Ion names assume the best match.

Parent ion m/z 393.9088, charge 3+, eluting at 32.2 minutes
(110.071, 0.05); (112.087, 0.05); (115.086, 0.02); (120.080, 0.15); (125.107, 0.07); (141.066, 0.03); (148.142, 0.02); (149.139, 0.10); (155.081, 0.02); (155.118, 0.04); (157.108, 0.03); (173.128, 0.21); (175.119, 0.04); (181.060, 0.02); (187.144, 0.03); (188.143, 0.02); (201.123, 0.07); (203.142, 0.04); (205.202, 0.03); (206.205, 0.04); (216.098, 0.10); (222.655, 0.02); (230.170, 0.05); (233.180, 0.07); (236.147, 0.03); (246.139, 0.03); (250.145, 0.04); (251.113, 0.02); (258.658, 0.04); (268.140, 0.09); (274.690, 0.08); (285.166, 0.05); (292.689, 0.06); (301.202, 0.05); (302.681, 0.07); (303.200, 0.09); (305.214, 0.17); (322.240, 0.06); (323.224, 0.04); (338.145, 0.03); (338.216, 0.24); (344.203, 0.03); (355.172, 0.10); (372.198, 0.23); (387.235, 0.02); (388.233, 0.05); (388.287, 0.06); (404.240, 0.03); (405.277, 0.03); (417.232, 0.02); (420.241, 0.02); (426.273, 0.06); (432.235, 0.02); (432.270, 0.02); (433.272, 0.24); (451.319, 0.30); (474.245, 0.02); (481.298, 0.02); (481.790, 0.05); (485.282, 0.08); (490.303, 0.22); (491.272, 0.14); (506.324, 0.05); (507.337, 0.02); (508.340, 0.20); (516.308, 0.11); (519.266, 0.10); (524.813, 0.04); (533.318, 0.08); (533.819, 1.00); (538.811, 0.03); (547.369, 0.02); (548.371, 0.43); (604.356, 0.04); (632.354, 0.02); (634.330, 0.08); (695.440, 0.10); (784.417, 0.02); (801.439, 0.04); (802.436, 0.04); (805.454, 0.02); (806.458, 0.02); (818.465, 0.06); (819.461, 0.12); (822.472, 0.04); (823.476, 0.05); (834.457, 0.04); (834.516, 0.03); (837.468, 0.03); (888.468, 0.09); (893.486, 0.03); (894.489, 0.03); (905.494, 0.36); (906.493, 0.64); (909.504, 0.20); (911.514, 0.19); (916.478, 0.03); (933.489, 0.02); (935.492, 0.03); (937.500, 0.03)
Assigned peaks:
| m/z | ion |
|---|---|
| 451.32 | y1 +K(tmtpro) |
| 548.37 | y2 +P |
| 274.69 | y2^2+ |
| 695.44 | y3 +F |
| 426.27 | y4^2+ +R |
| 490.30 | y5^2+ +Q |
| 533.82 | y6^2+ +S |
| 201.12 | b2 +LS |
| 485.28 | b4 +QR |
| 632.35 | b5 +F |
| 834.52 | y4-17 |
| 481.79 | y5-17^2+ |
| 524.81 | y6-18^2+ |
| 173.13 | a2 |
| 604.36 | a5 |
| 388.23 | prec-17^3+ |
| 372.20 | int. SQR |
| 432.24 | int. QRF |
| 519.27 | int. SQRF |
| 112.09 | imm R-17 |
| 120.08 | imm F |
| 305.21 | tag ion |
Ranking: {"LSQRFPK(tmtpro)": 0.99}
Calculated monoisotopic mass: 1178.7096 Da | Matched intensity: 40% | Cleavages seen: 6 of 6 | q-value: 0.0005 | Organism: Homo sapiens | Observed mass: 1178.705 Da | Stretches of unproven order: none

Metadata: Source organism: Homo sapiens. The digest was prepared with trypsin. The spectra come from Orbitrap Exploris 480, and fragmentation was by HCD.